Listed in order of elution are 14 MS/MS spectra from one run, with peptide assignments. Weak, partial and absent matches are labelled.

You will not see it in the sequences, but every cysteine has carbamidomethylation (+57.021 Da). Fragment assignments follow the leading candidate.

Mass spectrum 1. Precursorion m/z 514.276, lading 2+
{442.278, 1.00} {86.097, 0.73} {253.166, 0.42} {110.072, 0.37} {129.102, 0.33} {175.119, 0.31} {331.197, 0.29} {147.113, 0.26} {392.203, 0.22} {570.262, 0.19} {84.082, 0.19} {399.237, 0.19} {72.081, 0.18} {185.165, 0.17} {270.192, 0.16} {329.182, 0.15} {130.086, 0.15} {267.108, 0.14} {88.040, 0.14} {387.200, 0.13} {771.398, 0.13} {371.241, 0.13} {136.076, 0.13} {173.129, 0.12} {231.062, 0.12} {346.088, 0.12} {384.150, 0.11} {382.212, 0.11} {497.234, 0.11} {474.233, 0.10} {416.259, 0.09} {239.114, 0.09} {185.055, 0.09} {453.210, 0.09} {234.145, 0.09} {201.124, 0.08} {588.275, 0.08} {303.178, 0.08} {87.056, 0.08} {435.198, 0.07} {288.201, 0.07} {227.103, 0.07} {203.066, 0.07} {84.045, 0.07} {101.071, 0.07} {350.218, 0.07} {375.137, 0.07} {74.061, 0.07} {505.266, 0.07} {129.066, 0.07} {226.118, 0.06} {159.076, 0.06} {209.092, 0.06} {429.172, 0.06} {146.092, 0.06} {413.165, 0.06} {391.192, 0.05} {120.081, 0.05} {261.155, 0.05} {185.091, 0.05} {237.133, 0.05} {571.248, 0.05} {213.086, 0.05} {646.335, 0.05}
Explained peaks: none
Top hit: no reliable match

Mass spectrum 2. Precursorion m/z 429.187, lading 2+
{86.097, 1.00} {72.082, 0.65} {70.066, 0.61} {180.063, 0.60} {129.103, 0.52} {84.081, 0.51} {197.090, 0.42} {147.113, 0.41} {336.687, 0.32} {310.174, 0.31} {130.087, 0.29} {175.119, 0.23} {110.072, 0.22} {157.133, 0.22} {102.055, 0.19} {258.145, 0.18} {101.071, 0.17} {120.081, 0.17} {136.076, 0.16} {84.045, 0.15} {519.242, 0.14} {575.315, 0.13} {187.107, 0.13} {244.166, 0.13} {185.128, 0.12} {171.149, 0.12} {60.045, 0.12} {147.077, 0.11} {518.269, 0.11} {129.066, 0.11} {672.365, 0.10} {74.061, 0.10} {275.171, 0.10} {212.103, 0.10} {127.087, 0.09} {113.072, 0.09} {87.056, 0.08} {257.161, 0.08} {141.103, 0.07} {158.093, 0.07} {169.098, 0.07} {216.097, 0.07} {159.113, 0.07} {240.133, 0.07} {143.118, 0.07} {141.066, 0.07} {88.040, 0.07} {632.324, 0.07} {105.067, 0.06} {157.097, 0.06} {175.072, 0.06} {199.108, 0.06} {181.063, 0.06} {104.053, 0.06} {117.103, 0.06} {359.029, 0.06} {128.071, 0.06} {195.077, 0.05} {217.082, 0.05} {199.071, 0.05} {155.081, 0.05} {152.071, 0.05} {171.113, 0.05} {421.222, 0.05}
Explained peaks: none
Top hit: no reliable match

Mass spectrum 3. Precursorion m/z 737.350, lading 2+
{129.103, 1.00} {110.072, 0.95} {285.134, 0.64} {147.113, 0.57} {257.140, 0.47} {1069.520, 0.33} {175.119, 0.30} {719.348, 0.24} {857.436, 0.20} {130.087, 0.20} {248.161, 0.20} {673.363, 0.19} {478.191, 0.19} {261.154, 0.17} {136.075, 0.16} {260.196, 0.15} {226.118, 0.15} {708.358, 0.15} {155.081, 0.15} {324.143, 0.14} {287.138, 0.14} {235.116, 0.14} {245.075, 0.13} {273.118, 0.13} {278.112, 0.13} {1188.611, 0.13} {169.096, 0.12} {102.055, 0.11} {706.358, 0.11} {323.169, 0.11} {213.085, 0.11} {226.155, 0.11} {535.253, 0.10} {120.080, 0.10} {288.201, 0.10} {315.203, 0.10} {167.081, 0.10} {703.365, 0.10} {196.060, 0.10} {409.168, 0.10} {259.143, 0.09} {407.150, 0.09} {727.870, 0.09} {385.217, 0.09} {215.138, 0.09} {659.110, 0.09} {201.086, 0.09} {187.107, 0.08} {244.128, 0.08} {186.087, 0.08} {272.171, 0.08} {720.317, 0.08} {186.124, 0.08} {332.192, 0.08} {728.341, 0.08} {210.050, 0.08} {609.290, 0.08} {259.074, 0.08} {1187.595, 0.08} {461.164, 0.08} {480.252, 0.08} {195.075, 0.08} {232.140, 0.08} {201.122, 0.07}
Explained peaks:
a1 102.055
y1-H2O 129.103
y1-NH3 130.087
y1 147.113
b2-CH4SO 213.085
y2-NH3 244.128
b2-H2O 259.074
y2 261.154
y3 332.192
y10 2+ 535.253
precursor-H2O 2+ 728.341
y8 857.436
y10 1069.520
Top hit: EM[Oxidation]KPDPEVAEANK (fair)

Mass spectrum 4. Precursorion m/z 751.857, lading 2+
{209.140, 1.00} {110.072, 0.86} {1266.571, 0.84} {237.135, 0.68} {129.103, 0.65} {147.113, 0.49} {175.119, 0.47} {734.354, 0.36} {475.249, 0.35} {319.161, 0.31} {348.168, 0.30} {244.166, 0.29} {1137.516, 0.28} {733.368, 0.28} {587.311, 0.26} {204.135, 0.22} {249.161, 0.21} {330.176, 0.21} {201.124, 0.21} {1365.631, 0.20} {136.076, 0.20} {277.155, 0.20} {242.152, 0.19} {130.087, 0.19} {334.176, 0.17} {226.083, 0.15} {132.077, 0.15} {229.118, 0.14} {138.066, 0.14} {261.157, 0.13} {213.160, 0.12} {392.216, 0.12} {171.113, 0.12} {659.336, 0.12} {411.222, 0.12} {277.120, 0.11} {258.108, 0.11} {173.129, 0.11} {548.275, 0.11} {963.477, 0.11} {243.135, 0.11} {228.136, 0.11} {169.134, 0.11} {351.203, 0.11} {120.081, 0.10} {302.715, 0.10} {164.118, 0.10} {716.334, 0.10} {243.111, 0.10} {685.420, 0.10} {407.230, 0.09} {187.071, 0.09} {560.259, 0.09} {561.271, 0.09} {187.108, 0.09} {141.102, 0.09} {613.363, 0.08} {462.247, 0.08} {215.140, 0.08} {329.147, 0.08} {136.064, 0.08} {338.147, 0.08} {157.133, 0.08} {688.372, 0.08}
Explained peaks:
Imm-H 110.072
y1 175.119
a2 209.140
b2 237.135
y3-NH3 330.176
b3-H2O 348.168
y5 548.275
y11-H2O 2+ 560.259
y9 963.477
y11 1137.516
y12 1266.571
y13 1365.631
Top hit: HVESSGNMLSNTAR (good)
Bonds covered: 6 of 13

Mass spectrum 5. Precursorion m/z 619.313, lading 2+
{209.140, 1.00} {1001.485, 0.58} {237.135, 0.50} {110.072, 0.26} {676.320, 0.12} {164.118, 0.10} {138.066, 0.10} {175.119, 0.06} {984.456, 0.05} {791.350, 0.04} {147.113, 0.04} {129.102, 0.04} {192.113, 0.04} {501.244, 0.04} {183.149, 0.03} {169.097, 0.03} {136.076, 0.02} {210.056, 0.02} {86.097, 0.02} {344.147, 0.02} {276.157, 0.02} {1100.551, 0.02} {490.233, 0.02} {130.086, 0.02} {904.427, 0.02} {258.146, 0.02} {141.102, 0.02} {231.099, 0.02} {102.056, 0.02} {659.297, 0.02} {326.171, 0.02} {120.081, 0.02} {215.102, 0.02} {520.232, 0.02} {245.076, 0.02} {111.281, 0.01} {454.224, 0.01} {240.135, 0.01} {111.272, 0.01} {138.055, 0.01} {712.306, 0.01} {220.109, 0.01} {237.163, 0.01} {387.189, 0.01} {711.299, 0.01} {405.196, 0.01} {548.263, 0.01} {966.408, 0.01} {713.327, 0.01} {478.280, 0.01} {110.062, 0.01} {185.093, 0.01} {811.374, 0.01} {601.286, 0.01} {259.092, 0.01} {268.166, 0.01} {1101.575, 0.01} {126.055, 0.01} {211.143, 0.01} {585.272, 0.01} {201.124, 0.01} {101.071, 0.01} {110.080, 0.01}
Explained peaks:
Imm-L/I 86.097
Imm-Q 101.071
Imm-H 110.072
y1 175.119
internal PL-CO 183.149
a2 209.140
internal PL 211.143
b2 237.135
internal PLD 326.171
y8 2+ 501.244
y4 548.263
internal PLDQM 585.272
y5-NH3 659.297
y5 676.320
internal PLDQMQ 713.327
y6 791.350
y7 904.427
y8-NH3 984.456
y8 1001.485
y9 1100.551
Top hit: HVPLDQMQNR (firm)
Bonds covered: 7 of 9

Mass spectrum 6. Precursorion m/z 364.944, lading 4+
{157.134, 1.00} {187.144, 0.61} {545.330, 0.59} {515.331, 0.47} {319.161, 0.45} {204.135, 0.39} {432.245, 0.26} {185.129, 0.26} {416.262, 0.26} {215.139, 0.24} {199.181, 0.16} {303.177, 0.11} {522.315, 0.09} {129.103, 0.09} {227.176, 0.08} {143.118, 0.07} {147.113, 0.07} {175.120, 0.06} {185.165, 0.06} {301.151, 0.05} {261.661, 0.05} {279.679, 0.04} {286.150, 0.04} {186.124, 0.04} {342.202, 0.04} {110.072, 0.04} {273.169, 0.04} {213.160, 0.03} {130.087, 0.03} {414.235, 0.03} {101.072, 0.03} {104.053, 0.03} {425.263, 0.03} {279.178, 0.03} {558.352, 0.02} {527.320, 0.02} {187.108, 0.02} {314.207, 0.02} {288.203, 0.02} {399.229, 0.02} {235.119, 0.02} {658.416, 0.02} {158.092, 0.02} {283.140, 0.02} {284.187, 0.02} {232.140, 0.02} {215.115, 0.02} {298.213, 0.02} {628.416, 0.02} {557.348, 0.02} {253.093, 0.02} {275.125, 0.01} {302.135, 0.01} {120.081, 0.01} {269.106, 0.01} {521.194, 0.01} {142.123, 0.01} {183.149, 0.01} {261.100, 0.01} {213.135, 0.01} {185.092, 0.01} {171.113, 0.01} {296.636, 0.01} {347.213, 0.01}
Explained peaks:
Imm-M 104.053
Imm-H 110.072
y1-NH3 158.092
y1 175.120
y3 2+ 213.135
b4 2+ 261.100
y4 2+ 261.661
b2 269.106
y2 288.203
y3 425.263
b4 521.194
y4 522.315
Top hit: MHHDVTTIPHLR (good)
Bonds covered: 6 of 11

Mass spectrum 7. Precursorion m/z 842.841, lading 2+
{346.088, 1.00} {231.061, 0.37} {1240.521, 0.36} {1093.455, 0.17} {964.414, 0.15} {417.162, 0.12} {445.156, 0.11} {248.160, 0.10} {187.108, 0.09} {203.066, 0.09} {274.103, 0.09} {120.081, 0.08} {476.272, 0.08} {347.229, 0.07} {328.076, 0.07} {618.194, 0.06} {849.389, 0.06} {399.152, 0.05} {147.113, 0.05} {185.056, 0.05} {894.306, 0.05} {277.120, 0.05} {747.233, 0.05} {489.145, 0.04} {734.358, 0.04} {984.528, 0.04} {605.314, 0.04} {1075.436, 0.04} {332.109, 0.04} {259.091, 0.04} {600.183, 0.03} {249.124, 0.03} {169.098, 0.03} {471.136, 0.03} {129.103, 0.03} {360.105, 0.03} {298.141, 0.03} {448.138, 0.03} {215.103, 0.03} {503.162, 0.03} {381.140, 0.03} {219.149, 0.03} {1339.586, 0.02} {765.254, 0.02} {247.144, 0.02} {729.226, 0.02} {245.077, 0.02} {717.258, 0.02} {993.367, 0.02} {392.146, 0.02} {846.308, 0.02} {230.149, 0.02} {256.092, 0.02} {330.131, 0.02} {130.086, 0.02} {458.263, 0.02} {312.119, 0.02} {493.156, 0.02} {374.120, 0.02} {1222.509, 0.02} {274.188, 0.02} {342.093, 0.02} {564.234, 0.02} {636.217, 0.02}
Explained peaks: none
Top hit: not identified

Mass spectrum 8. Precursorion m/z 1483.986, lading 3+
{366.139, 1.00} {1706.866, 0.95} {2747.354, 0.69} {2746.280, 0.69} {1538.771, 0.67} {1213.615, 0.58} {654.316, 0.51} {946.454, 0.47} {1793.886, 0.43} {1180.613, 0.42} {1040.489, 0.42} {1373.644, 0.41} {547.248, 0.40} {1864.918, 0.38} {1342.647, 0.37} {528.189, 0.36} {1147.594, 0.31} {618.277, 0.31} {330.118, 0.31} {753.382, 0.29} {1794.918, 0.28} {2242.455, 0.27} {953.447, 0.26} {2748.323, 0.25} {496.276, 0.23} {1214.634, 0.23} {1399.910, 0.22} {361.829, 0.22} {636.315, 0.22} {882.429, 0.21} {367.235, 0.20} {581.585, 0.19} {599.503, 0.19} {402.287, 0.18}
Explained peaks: none
Top hit: unknown

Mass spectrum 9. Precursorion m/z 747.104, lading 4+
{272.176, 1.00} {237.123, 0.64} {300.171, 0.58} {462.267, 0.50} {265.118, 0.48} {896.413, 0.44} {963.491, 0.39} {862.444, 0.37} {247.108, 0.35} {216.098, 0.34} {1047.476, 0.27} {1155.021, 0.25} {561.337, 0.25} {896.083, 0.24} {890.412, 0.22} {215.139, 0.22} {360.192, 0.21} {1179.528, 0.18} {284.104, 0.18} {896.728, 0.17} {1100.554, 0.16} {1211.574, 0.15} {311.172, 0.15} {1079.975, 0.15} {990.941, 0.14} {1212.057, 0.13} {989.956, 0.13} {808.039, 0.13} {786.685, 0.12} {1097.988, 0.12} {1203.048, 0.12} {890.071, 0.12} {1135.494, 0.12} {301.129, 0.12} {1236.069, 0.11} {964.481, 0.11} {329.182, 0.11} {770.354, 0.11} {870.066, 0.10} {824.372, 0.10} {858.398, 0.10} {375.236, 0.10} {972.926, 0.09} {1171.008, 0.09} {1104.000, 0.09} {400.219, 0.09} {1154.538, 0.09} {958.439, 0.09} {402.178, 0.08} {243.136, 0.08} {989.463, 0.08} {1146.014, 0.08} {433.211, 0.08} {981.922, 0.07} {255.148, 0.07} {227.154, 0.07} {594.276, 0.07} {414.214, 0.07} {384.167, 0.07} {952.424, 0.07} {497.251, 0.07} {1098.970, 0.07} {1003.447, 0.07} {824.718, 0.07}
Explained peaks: none
Top hit: unidentified

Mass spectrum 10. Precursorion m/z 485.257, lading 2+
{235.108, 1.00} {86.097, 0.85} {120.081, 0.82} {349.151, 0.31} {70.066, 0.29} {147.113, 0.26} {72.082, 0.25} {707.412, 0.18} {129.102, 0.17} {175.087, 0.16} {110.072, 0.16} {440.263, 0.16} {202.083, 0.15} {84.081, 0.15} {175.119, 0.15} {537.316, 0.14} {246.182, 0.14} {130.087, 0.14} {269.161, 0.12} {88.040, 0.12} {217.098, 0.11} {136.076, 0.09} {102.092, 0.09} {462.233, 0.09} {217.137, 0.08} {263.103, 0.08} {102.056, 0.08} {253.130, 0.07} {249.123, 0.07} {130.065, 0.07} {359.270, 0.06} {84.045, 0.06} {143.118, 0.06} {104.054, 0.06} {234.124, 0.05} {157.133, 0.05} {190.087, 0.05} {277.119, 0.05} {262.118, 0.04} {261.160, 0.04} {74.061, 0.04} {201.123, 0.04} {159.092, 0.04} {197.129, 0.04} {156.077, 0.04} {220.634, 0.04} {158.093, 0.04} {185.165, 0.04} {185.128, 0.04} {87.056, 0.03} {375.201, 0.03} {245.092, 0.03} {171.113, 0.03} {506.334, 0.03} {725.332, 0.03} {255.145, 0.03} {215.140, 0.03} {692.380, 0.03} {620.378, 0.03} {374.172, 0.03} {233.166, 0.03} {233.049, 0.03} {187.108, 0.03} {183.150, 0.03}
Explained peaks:
Imm-V 72.082
Imm-K-NH3 84.081
Imm-L/I 86.097
Imm-N 87.056
a1 88.040
Imm-F 120.081
y1-H2O 129.102
y1-NH3 130.087
y1 147.113
internal SN 202.083
internal FL-CO 233.166
internal NF-CO 234.124
a2 235.108
b2-H2O 245.092
y2 246.182
internal FL 261.160
internal NF 262.118
b2 263.103
internal FSN 349.151
y3 359.270
internal NFL 375.201
internal SNFL 462.233
y4 506.334
y5 620.378
y6 707.412
Top hit: DFSNFLVK (good)
Bonds covered: 6 of 7

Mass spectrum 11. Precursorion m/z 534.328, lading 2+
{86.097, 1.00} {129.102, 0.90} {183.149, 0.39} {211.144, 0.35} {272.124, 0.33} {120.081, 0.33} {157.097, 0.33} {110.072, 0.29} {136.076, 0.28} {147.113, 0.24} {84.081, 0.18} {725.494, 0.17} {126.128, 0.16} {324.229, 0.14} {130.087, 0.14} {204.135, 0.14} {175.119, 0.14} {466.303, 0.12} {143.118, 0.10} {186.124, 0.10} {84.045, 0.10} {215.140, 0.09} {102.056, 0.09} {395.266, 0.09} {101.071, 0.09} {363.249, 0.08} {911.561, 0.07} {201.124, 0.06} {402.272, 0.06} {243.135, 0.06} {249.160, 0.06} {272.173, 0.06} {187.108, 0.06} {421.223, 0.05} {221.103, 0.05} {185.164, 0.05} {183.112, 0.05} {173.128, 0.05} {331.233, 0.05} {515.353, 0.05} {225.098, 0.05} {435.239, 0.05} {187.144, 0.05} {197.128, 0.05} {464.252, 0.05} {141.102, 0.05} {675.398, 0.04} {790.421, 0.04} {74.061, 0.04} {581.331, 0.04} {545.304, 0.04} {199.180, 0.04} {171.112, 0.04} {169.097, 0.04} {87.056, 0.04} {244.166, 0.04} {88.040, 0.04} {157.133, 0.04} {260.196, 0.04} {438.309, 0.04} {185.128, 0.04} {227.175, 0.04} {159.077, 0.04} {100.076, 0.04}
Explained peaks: none
Top hit: unidentified

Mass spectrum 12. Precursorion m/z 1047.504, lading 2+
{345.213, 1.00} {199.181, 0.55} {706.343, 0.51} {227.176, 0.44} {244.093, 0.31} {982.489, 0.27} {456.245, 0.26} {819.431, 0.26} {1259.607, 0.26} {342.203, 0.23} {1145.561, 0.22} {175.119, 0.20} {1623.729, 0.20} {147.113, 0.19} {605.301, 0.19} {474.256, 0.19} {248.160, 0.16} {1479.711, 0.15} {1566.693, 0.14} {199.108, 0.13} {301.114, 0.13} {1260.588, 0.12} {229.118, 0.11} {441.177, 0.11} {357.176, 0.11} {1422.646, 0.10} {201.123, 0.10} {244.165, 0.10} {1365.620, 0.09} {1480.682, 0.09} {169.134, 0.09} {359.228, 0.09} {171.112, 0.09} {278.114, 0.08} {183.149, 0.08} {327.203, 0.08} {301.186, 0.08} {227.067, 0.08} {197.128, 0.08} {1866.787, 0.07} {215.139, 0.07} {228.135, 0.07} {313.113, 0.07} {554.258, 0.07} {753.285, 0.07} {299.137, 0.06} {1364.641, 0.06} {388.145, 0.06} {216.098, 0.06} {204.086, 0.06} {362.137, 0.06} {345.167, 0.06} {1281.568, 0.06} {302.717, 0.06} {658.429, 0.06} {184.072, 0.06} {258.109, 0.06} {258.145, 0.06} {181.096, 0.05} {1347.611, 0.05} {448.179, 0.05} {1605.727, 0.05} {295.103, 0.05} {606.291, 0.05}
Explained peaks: none
Top hit: unassigned
Seems to contain ions of: LLDQGSGYNYYITMEPTK [z=2] - y1 147.113, b2 227.176, y2 248.160, b3 342.203, y3 345.213, y4 474.256, y5 605.301, y6 706.343, y7 819.431, y8 982.489, y9 1145.561, y14 1623.729

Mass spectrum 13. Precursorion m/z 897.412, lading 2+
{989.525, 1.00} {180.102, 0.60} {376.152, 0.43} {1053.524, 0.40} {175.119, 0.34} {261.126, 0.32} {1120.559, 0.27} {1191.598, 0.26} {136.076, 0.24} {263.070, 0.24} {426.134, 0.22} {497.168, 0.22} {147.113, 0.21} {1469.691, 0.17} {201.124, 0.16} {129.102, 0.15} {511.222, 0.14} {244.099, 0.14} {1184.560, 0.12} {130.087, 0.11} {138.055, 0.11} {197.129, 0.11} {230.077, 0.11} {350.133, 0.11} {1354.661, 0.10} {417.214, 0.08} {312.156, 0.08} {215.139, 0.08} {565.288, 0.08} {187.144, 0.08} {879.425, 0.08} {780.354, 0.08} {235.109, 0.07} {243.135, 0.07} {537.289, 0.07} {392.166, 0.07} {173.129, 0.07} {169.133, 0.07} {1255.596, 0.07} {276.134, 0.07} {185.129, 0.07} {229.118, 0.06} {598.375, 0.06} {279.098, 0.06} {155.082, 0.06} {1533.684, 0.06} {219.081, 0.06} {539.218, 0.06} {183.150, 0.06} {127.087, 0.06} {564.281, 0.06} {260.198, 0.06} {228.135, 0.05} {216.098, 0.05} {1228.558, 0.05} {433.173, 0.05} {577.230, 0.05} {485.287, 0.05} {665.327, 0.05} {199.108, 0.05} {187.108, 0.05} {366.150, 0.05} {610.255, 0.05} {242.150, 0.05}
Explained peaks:
Imm-Y 136.076
y1 175.119
b2-CH4SO 197.129
b2 261.126
b3-CH4SO 312.156
internal DYA 350.133
internal YAM 366.150
b3 376.152
internal MPY 392.166
internal M[Oxidation]DY 426.134
internal M[Oxidation]DYA 497.168
a4 511.222
b4 539.218
b5 610.255
y8-CH4SO 989.525
y8 1053.524
y9-CH4SO 1120.559
y9 1184.560
y10-CH4SO 1191.598
y10 1255.596
y11-CH4SO 1354.661
y12-CH4SO 1469.691
y12 1533.684
Top hit: IM[Oxidation]DYAMPYM[Oxidation]IQVMR (tentative); IM[Oxidation]DYAMPYMIQVM[Oxidation]R (speculative)
Positional isomers that this scan does not fully resolve.

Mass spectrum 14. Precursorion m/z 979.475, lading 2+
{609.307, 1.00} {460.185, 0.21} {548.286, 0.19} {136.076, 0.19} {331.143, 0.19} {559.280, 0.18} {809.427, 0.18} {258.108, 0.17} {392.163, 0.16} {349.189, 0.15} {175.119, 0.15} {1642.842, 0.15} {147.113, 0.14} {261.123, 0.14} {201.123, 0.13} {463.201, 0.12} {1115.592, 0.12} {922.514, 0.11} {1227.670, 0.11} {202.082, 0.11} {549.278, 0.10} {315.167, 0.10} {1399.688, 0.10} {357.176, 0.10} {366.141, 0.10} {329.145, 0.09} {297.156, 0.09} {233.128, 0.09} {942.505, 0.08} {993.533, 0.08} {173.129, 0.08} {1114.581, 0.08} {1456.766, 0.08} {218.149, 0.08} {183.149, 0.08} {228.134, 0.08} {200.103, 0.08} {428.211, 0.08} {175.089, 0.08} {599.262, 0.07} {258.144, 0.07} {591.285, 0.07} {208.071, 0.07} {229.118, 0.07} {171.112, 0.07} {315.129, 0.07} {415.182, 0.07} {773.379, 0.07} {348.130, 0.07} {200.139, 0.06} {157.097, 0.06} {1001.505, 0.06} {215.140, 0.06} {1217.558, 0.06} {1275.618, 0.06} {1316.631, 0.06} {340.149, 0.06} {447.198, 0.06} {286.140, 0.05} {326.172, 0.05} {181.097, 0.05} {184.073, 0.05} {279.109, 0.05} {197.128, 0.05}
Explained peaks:
Imm-Y 136.076
y1 147.113
a2 175.089
y2-H2O 200.139
y2-NH3 201.123
y2 218.149
internal NEA 315.129
internal AQE 329.145
b3 331.143
y3 349.189
internal QEV 357.176
internal PYM 392.163
internal AQEV 428.211
b4 460.185
internal PYMA 463.201
y5 609.307
y7 809.427
y8 922.514
y9 993.533
y12 1399.688
Top hit: MAQEVYNEAISIPYMAK (firm)
Bonds covered: 10 of 16

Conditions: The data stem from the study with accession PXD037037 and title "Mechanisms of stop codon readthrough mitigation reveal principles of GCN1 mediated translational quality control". Species in the dataset: Caenorhabditis elegans and Homo sapiens. Proteolysis: trypsin. Instrument = Q Exactive HF; fragmentation = HCD.